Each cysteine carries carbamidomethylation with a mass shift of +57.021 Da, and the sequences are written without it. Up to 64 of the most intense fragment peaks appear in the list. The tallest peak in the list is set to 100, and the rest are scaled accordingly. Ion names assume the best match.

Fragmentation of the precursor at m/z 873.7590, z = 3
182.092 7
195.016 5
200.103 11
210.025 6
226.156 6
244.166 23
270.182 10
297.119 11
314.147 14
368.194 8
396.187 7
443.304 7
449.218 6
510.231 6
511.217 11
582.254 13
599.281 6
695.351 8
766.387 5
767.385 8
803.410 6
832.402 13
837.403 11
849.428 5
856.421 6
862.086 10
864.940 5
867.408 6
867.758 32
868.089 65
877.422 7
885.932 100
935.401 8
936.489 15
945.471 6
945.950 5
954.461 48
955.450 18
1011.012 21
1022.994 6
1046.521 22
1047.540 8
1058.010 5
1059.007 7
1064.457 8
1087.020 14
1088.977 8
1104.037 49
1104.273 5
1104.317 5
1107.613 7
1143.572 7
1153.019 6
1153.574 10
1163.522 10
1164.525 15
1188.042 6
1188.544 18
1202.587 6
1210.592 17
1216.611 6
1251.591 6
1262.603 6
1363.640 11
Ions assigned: y14++ = 837.40 | y15++ +P = 885.93 | y16++ +H = 954.46 | y17++ +I = 1011.01 | y18++ +A = 1046.52 | y19++ +D = 1104.04 | y20++ +V = 1153.57 | y21++ +N = 1210.59 | b2 +QA = 200.10 | b3 +N = 314.15 | b6 +VDA = 599.28 | b8 +IH = 849.43 | y15-NH3++ = 877.42 | y16-NH3++ = 945.95 | b2-H2O = 182.09 | b3-NH3 = 297.12 | b4-NH3 = 396.19 | b5-H2O = 510.23 | b5-NH3 = 511.22 | b6-NH3 = 582.25 | b8-NH3 = 832.40 | precursor-H2O+++ = 867.76 | precursor-NH3+++ = 868.09
Putative peptide: QANVDAIHPGYGFLSENEQFARR (90%)
Chemical formula: C115H171N35O36
Precursor mass error: -2.8 ppm
Backbone bonds with an ion: 8 of 22
From protein: Pyruvate carboxylase (pycA, A0A0H3JRU9)
Residues: 75-97
Taxon: Staphylococcus aureus
Order not fixed by the main ion series: Q1-A2, G10-R23

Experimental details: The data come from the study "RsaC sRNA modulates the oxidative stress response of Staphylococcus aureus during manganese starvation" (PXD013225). The sample was obtained from Staphylococcus aureus. Cytoplasmic protein extracts from cells grown 6 h, trypsin digestion, label-free spectral count nanoLC-MS/MS (TripleTOF 5600 or Q Exactive), in triplicate. Recorded for this sample: material: cytoplasmic proteins; method: label-free nanoLC-MS/MS. The protease used was trypsin.